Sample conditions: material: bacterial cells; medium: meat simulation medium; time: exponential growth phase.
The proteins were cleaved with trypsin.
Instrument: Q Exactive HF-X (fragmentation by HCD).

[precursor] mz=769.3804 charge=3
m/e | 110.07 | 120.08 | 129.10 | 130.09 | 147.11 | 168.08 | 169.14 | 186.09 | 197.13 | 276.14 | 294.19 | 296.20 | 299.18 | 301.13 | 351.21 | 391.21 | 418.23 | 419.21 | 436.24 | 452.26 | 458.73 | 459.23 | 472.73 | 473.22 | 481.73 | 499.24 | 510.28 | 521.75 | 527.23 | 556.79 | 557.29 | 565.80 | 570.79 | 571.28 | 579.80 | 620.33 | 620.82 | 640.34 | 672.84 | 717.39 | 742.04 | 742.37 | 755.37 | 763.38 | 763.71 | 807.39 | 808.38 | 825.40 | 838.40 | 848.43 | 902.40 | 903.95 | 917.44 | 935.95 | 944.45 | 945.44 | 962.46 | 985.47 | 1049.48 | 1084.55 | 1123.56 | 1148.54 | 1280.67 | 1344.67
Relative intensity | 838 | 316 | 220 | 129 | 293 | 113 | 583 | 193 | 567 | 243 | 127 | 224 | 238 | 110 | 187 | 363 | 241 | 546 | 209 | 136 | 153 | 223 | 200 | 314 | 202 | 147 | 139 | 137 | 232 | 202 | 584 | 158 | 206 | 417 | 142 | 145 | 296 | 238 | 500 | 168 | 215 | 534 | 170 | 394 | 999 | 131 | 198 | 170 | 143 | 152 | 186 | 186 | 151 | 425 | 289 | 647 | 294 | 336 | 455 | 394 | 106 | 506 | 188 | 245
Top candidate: QGIHPEYHPVVFM[Oxidation]DSTTGFK (0.99)
Modifications: oxidation on M13
Calculated monoisotopic mass: 2305.0838 Da
Precursor mass error: +15.4 ppm
Explained intensity: 81%
Bonds covered: 14 of 19
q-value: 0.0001
Source protein: Large ribosomal subunit protein bL31B (rpmE2, A0A2R7ZVL2)
Protein's organism: Carnobacterium divergens
Precursor neutral mass: 2305.119 Da
Marked peaks:
- 110.07: imm. H
- 120.08: imm. F
- 129.10: y1-H2O
- 130.09: y1-NH3
- 147.11: y1
- 168.08: b2-H2O
- 169.14: int. PV-CO
- 186.09: b2
- 197.13: int. PV
- 294.19: y2
- 296.20: int. PVV
- 299.18: b3
- 301.13: int. YH
- 351.21: y3
- 418.23: b4-H2O
- 419.21: b4-NH3
- 436.24: b4
- 452.26: y4
- 472.73: b8-H2O 2+
- 473.22: b8-NH3 2+
- 481.73: b8 2+
- 521.75: b9-NH3 2+
- 527.23: int. HPEY
- 570.79: b10-H2O 2+
- 571.28: b10-NH3 2+
- 579.80: b10 2+
- 620.33: b11-H2O 2+
- 620.82: b11-NH3 2+
- 640.34: y6
- 672.84: y12 2+
- 755.37: y7
- 763.38: p-H2O 3+
- 763.71: p-NH3 3+
- 807.39: b7-H2O
- 808.38: b7-NH3
- 825.40: b7
- 838.40: y8-CH4SO
- 902.40: y8
- 903.95: y16-CH4SO 2+
- 935.95: y16 2+
- 944.45: b8-H2O
- 945.44: b8-NH3
- 962.46: b8
- 985.47: y9-CH4SO
- 1049.48: y9
- 1084.55: y10-CH4SO
- 1148.54: y10
- 1280.67: y12-CH4SO
- 1344.67: y12